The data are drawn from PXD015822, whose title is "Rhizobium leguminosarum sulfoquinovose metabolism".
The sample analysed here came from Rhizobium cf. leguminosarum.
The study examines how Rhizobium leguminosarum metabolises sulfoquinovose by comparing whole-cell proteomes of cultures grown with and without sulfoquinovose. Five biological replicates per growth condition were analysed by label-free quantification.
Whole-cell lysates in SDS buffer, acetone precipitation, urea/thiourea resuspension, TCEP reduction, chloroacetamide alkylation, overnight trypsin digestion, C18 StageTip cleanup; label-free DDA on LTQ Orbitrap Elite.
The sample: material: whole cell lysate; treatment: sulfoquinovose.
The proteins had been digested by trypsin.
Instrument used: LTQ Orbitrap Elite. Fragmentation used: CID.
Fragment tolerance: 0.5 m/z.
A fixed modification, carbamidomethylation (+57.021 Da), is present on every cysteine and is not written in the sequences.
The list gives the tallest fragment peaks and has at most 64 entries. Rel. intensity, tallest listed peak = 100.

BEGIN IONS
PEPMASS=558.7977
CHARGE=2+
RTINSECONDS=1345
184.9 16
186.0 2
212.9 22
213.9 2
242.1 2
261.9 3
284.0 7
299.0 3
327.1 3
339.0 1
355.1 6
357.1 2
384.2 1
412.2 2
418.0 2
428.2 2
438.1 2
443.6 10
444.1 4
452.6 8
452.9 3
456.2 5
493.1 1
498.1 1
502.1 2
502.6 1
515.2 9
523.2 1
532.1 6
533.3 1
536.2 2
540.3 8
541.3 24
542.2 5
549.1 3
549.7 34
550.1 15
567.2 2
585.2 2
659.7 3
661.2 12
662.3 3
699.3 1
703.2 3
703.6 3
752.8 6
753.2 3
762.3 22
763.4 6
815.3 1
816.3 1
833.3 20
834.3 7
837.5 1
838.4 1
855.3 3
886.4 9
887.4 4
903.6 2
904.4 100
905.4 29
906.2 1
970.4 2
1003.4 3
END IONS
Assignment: LVAATENGVDK - likely; alternatively IVAATENGVDK - long shot
Mass alone cannot separate the I and L versions.
Peak annotations for the first candidate:
mz,ion
184.9,a2
212.9,b2
261.9,y2
284.0,b3
327.1,a4
355.1,b4
418.0,y4
438.1,b5-H2O
443.6,y9-H2O++
452.6,y9++
456.2,b5
502.1,y10++
515.2,y5-NH3
532.1,y5
533.3,y5 isotope
549.7,prec-H2O++
585.2,b6
661.2,y6
662.3,y6 isotope
699.3,b7
762.3,y7
763.4,y7 isotope
833.3,y8
834.3,y8 isotope
855.3,b9
886.4,y9-H2O
904.4,y9
905.4,y9 isotope
970.4,b10
1003.4,y10